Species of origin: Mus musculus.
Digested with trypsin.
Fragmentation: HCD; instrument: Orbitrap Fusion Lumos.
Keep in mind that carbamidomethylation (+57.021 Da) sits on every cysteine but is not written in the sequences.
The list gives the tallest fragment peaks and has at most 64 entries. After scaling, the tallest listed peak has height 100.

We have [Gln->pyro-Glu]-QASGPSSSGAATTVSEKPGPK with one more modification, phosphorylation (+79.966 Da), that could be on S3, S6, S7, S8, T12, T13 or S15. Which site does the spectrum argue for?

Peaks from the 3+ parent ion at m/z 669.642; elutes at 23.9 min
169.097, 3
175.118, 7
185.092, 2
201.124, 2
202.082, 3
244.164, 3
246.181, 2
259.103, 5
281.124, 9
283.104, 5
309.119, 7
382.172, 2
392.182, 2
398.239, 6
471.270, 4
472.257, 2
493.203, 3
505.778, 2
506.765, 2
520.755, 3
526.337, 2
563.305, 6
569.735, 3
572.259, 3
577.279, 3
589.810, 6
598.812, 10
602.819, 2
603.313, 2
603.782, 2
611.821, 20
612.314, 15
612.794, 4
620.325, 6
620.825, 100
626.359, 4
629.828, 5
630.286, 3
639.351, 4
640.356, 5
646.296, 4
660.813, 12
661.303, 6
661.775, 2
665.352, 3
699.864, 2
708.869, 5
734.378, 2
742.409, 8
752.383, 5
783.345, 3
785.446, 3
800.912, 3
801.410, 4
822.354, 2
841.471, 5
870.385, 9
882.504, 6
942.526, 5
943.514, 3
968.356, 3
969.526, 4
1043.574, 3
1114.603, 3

The site that agrees with y16²⁺ at 752.383 and y17²⁺ at 800.912 is S3 and not S6. Putting the modification on S3 matches y15²⁺ at 708.869, y16²⁺ at 752.383 and y17²⁺ at 800.912; putting it on S7 does not. Putting the modification on S3 matches y14²⁺ at 665.352, y15²⁺ at 708.869 and y16²⁺ at 752.383; putting it on S8 does not. Site assignment: S3 ([Gln->pyro-Glu]-QAS[Phospho]GPSSSGAATTVSEKPGPK).

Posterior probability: 0.98
Marked peaks: 742.409 = y7 | 309.119 = b4-H3PO4 | 398.239 = y4 | 841.471 = y8 | 752.383 = y16²⁺ | 708.869 = y15²⁺ | 942.526 = y9 | 801.410 = y17²⁺ M+1 | 1043.574 = y10 | 665.352 = y14²⁺ | 1114.603 = y11 | 493.203 = b6-H3PO4 | 800.912 = y17²⁺ | 244.164 = y2 | 699.864 = y15-H2O²⁺ | 526.337 = y5